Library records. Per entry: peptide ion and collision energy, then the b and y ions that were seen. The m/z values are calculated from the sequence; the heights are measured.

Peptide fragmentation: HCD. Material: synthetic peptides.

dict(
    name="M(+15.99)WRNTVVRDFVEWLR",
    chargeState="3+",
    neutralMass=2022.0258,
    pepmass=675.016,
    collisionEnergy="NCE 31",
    productMz=[175.119, 288.203, 353.160, 402.695, 452.229, 474.282, 530.279, 587.793, 603.325, 610.333, 659.867, 702.393, 705.314, 710.391, 767.412, 775.383, 804.382, 845.463, 849.462, 868.422, 903.451, 924.964, 964.489],
    intensity=[1000, 47, 83, 53, 50, 670, 176, 345, 258, 78, 102, 219, 93, 156, 255, 858, 159, 121, 289, 355, 82, 401, 266],
    ann=["y(1)", "y(2)", "b(5)++", "b(6)++", "b(7)++", "y(3)", "b(8)++", "b(9)++", "y(4)", "y(9)++", "y(10)++", "y(5)", "b(5)", "y(11)++", "y(12)++", "b(12)++", "b(6)", "y(13)++", "y(6)", "b(13)++", "b(7)", "b(14)++", "y(7)"]
)

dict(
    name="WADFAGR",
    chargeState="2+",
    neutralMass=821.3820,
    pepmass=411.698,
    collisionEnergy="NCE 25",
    productMz=[175.119, 225.627, 232.140, 258.124, 303.178, 373.151, 450.246, 565.273, 636.310],
    intensity=[24, 7, 61, 121, 139, 31, 405, 1000, 879],
    ann=["y(1)", "y(4)++", "y(2)", "b(2)", "y(3)", "b(3)", "y(4)", "y(5)", "y(6)"]
)

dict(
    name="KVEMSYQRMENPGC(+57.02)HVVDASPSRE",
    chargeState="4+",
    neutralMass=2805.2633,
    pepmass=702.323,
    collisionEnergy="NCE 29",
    productMz=[148.060, 228.171, 488.246, 488.254, 548.773, 575.278, 575.286, 616.604, 641.800, 646.315, 649.627, 682.650, 698.821, 705.825, 720.992, 744.669, 744.671, 761.342, 762.847, 773.680, 773.682, 775.858, 817.360, 855.873, 860.411, 893.397, 924.403, 959.479],
    intensity=[89, 64, 102, 102, 59, 116, 116, 351, 24, 305, 176, 71, 136, 85, 131, 36, 36, 393, 33, 60, 60, 126, 109, 236, 1000, 290, 125, 151],
    ann=["y(1)", "b(2)", "y(4)", "b(4)", "y(10)++", "y(5)", "b(5)", "b(15)+++", "b(10)++", "y(6)", "b(16)+++", "b(17)+++", "b(11)++", "y(13)++", "b(18)+++", "y(19)+++", "b(19)+++", "y(7)", "y(14)++", "y(20)+++", "b(20)+++", "b(13)++", "y(21)+++", "b(14)++", "y(8)", "y(23)+++", "b(15)++", "y(9)"]
)

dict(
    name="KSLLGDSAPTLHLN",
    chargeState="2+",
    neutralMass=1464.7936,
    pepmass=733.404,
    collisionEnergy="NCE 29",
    productMz=[133.061, 216.134, 246.145, 329.218, 383.204, 442.302, 485.764, 496.288, 499.324, 542.306, 569.299, 597.336, 610.835, 614.351, 625.841, 667.377, 669.357, 694.388, 701.383, 765.425, 772.420, 852.457, 869.473, 967.484, 970.520, 1024.506, 1083.604, 1137.590, 1220.663, 1250.674, 1337.706],
    intensity=[35, 54, 80, 90, 332, 134, 13, 49, 28, 7, 8, 96, 1000, 121, 8, 488, 12, 209, 35, 52, 134, 100, 6, 49, 69, 238, 402, 103, 52, 38, 42],
    ann=["y(1)", "b(2)", "y(2)", "b(3)", "y(3)", "b(4)", "b(10)++", "y(4)", "b(5)", "b(11)++", "y(11)++", "y(5)", "b(12)++", "b(6)", "y(12)++", "b(13)++", "y(13)++", "y(6)", "b(7)", "y(7)", "b(8)", "y(8)", "b(9)", "y(9)", "b(10)", "y(10)", "b(11)", "y(11)", "b(12)", "y(12)", "y(13)"]
)